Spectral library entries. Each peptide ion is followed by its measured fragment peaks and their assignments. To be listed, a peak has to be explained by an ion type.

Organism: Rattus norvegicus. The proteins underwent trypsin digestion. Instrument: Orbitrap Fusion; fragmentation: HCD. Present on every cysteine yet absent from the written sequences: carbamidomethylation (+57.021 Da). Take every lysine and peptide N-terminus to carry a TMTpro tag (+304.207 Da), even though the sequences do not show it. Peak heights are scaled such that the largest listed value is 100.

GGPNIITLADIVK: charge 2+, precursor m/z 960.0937
305.214	28	tag ion
325.187	6	internal-PNI
362.236	40	b1
401.203	8	internal-TLAD
419.257	31	b2
451.320	100	y1
550.388	46	y2
630.353	65	b4
663.472	46	y3
715.441	39	a5
743.437	83	b5
778.499	24	y4
828.525	9	a6
849.536	34	y5
856.520	62	b6
939.557	13	b7-H2O
957.569	31	b7
962.620	11	y6
1052.641	14	b8-H2O
1063.667	31	y7
1070.653	21	b8
1141.689	15	b9
1176.752	14	y8
1256.715	40	b10
1369.802	14	b11
1468.866	11	b12
Certainty: 0.99

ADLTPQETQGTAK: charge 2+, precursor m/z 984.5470
226.119	10	internal-PQ
305.214	22	tag ion
348.256	12	a1
355.161	10	internal-PQE
376.251	35	b1
451.320	48	y1
456.209	8	internal-TPQE
491.278	100	b2
522.357	31	y2
576.367	11	a3
604.362	63	b3
623.404	14	y3
677.415	16	a4
680.426	38	y4
687.399	15	b4-H2O
705.410	100	b4
791.458	8	y5-NH3
808.484	13	y5
909.531	26	y6
930.520	8	b6
975.541	6	precursor-H2O++
1038.575	10	y7
1059.563	11	b7
1160.611	5	b8
1245.674	7	y9-H2O
1263.685	55	y9
1288.669	5	b9
1364.733	6	y10
1477.817	6	y11
Certainty: 0.99

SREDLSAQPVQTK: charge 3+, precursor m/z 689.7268
169.134	33	internal-PV-CO
197.128	14	internal-PV
305.214	11	tag ion
325.187	14	internal-QPV
331.711	15	y3-H2O++
396.712	38	b4++
438.777	9	y5++
451.320	49	y1
496.770	10	b6++
532.288	19	b7++
552.367	61	y2
596.318	100	b8++
644.844	23	b9++
662.415	7	y3-H2O
663.399	21	y3-NH3
680.426	47	y3
684.052	10	precursor-NH3+++
694.378	15	b10++
758.408	7	b11++
775.390	10	b4-NH3
779.494	13	y4
792.416	15	b4
876.547	34	y5
1035.574	17	a7
1063.569	18	b7
1163.633	27	a8
1191.628	39	b8
1359.755	11	a10
1387.749	7	b10
Certainty: 0.99